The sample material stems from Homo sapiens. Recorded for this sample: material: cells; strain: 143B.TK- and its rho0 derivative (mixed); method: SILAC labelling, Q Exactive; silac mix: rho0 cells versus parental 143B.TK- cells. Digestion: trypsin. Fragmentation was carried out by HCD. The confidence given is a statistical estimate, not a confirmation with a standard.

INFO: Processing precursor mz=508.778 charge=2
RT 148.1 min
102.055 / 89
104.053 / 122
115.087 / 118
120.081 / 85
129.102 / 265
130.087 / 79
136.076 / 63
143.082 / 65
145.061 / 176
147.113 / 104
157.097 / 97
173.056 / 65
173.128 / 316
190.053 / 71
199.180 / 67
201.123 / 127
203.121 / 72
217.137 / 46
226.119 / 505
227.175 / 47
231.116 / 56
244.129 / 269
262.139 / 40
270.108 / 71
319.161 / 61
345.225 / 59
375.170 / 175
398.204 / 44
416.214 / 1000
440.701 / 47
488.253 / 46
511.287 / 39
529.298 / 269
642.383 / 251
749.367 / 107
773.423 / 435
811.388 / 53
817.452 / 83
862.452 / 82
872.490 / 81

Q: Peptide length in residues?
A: 9 residues.

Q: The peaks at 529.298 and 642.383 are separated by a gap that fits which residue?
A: The observed gap, 113.085, agrees with the residue mass of leucine or isoleucine (L/I), 113.084.

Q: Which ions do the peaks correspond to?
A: y_1 +K 147.113, y_2 +D 262.139, y_3 +G 319.161, y_4 +P 416.214, y_5 +I 529.298, y_6 +L 642.383, y_7 +M 773.423, y_8 +V 872.490, b_1 +[+43.0058]-T 145.061, b_2 +V 244.129, b_3 +M 375.170, b_4 +L 488.253, y_1-H2O 129.102, y_1-NH3 130.087, y_4-H2O 398.204, y_5-H2O 511.287, b_2-H2O 226.119, int GD 173.056, int LI-CO 199.180, int VM-CO 203.121, int LI 227.175, int VM 231.116, int PGD 270.108, M immonium 104.053

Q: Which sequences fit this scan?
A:
  [+43.0058]-TVMLIPGDK: secure

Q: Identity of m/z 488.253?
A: m/z 488.253 represents b_4, namely the first 4 residues (TVML), charge 1+.

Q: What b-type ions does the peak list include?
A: b1, b2, b3 and b4.

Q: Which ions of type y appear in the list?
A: y1, y2, y3, y4, y5, y6, y7 and y8.